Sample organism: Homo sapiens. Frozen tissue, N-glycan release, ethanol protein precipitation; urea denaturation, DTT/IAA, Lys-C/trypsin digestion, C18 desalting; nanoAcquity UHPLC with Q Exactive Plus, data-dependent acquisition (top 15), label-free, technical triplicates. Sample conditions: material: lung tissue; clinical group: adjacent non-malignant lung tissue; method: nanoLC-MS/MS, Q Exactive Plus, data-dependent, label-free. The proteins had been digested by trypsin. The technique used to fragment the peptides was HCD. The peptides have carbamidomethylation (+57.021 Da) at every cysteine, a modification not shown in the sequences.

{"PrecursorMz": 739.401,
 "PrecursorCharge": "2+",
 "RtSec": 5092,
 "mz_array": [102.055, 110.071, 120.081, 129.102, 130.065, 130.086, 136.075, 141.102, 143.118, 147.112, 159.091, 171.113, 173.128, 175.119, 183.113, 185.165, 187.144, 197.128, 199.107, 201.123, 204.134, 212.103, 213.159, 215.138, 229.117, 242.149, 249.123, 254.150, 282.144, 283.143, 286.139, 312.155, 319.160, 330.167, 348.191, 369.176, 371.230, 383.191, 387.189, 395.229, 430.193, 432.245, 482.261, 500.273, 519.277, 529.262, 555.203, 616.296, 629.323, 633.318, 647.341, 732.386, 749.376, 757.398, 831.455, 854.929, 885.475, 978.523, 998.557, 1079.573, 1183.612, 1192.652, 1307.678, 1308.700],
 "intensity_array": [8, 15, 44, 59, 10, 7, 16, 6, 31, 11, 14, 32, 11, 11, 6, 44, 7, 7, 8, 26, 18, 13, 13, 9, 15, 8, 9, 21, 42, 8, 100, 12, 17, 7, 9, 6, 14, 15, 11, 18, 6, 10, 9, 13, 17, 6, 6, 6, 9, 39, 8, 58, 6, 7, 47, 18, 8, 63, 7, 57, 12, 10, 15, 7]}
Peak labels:
* 120.08 = Imm-F
* 129.10 = y_1-H2O
* 130.09 = y_1-NH3
* 143.12 = a_2
* 147.11 = y_1
* 171.11 = b_2
* 173.13 = int SL-CO
* 183.11 = int SL-H2O
* 187.14 = int LT-CO
* 197.13 = int LT-H2O
* 201.12 = int SL
* 204.13 = y_2
* 215.14 = int LT
* 229.12 = int N[Deamidated]L
* 249.12 = int TF
* 286.14 = b_3
* 312.16 = int N[Deamidated]LT-H2O
* 319.16 = y_3
* 330.17 = int N[Deamidated]LT
* 348.19 = int TFV
* 430.19 = int NSLD
* 432.25 = y_4
* 482.26 = b_5-H2O
* 500.27 = b_5
* 519.28 = y_5
* 616.30 = y_6-NH3
* 629.32 = b_6-H2O
* 633.32 = y_6
* 647.34 = b_6
* 732.39 = y_7
* 831.46 = y_8
* 978.52 = y_9
* 1079.57 = y_10
* 1192.65 = y_11
* 1307.68 = y_12
Rank 1: VAN[Deamidated]LTFVVNSLDGK
Reliability: 99%
Modifications: deamidation on N3 | Matched intensity: 68% | Protein: Fibroleukin (FGL2, Q14314) | Protein positions: 177-190 | Order not shown by the fragments: V1-A2